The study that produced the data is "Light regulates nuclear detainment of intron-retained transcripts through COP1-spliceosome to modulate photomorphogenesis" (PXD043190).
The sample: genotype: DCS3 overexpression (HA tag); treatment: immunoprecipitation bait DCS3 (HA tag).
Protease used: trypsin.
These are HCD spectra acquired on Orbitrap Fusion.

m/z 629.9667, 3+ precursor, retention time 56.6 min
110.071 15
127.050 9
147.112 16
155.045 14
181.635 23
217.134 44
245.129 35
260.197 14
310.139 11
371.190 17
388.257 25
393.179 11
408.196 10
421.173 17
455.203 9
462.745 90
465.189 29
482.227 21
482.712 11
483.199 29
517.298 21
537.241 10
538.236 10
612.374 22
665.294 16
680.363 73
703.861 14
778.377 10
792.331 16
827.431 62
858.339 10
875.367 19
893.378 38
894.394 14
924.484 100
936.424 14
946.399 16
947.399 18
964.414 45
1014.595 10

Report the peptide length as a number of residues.
It contains 17 residues.

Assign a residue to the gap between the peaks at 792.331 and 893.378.
The two peaks differ by 101.047; this matches threonine (T), residue mass 101.048.

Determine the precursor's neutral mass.
1886.878 Da = 3 × (m/z − 1.00728).

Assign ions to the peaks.
110.071: Imm-H, 147.112: y1, 155.045: b2-NH3, 217.134: int PF-CO, 245.129: int PF, 260.197: y2, 310.139: int PPD, 371.190: int EQI, 388.257: y3, 421.173: int YEQ, 455.203: a5, 462.745: y7^2, 465.189: b5-H2O, 482.227: int PPDTA, 482.712: b10^2, 483.199: b5, 517.298: y4, 665.294: int PFYEQ, 680.363: y5, 778.377: int PFYEQI, 792.331: b8, 827.431: y6, 875.367: b9-H2O, 893.378: b9, 924.484: y7, 936.424: a10, 946.399: b10-H2O, 947.399: b10-H2O 13C, 964.414: b10

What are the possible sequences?
GNSSHPPDTAPFYEQIK
Confidence in the match: 99%

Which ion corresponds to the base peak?
The ion y7 accounts for m/z 924.484: the last 7 residues (PFYEQIK), charge 1+.

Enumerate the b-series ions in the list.
b5, b8, b9 and b10.